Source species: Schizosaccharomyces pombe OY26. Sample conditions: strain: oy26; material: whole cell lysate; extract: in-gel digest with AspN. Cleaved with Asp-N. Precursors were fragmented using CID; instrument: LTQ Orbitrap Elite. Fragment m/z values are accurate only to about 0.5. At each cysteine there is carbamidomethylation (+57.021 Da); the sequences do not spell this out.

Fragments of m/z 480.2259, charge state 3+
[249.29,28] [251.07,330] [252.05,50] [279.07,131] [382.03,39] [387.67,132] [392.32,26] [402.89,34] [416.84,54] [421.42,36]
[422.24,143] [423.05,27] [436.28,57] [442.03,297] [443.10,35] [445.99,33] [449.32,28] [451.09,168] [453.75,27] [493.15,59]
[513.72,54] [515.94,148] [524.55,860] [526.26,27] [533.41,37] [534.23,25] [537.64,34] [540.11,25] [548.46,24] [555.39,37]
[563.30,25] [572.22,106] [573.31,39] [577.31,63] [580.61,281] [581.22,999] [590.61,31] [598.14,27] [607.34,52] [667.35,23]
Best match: DYLFRHNSCAR
Probability: 0.99
Cleavages seen: 6 of 10
Source protein: Extragenic suppressor of kinetochore protein 1 (ekc1, O74511)
Measured neutral mass: 1437.656 Da
Residues whose order the peaks leave open: D1-Y2, R5-H6, S8-A10
What each peak is:
[249.29,28] [n/a] [251.07,330] [a2] [252.05,50] [n/a] [279.07,131] [b2] [382.03,39] [n/a] [387.67,132] [y9(3+)] [392.32,26] [n/a] [402.89,34] [n/a] [416.84,54] [n/a] [421.42,36] [n/a]
[422.24,143] [b10(3+)] [423.05,27] [n/a] [436.28,57] [n/a] [442.03,297] [y10(3+) or y7-H2O(2+)] [443.10,35] [n/a] [445.99,33] [n/a] [449.32,28] [n/a] [451.09,168] [y7(2+)] [453.75,27] [n/a] [493.15,59] [y4]
[513.72,54] [n/a] [515.94,148] [n/a] [524.55,860] [y8(2+)] [526.26,27] [n/a] [533.41,37] [n/a] [534.23,25] [n/a] [537.64,34] [n/a] [540.11,25] [n/a] [548.46,24] [n/a] [555.39,37] [n/a]
[563.30,25] [n/a] [572.22,106] [y9-NH3(2+) or y9-H2O(2+)] [573.31,39] [n/a] [577.31,63] [n/a] [580.61,281] [n/a] [581.22,999] [y9(2+)] [590.61,31] [n/a] [598.14,27] [n/a] [607.34,52] [y5] [667.35,23] [n/a]